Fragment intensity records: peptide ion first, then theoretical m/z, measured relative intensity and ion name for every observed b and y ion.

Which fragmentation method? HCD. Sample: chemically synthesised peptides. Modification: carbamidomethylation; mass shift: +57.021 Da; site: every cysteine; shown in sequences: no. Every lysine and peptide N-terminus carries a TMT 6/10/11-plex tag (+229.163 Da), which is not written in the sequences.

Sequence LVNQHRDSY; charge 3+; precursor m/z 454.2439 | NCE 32
182.081; I=46 y1
269.113; I=9 y2
339.154; I=21 y5^2
343.254; I=100 b1
442.323; I=93 b2
489.296; I=7 b6^2
540.241; I=54 y4
546.809; I=27 b7^2
556.366; I=75 b3
590.325; I=25 b8^2
677.300; I=91 y5
684.424; I=27 b4
805.359; I=18 y6
919.402; I=12 y7

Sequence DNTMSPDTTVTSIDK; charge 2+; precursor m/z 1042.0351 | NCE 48
345.197; I=100 b1
376.276; I=78 y1
459.240; I=70 b2
491.303; I=17 y2
560.288; I=70 b3
604.387; I=4 y3
691.328; I=24 b4
778.360; I=20 b5
792.466; I=5 y5
891.535; I=1 y6
990.440; I=6 b7

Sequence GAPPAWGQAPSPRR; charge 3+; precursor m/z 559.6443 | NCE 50
175.119; I=26 y1
214.640; I=1 y3^2
287.192; I=20 b1
306.682; I=2 y5^2
358.229; I=100 b2
428.273; I=1 y3
455.282; I=19 b3
515.305; I=1 y4
552.334; I=5 b4
612.358; I=4 y5
623.371; I=21 b5
683.395; I=1 y6
809.451; I=2 b6
866.472; I=1 b7
868.475; I=2 y8

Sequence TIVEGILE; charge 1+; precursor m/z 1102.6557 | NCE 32
261.145; I=4 y2
331.218; I=48 b1
444.302; I=79 b2
543.370; I=67 b3
672.413; I=69 b4
729.434; I=100 b5
842.518; I=79 b6
955.603; I=32 b7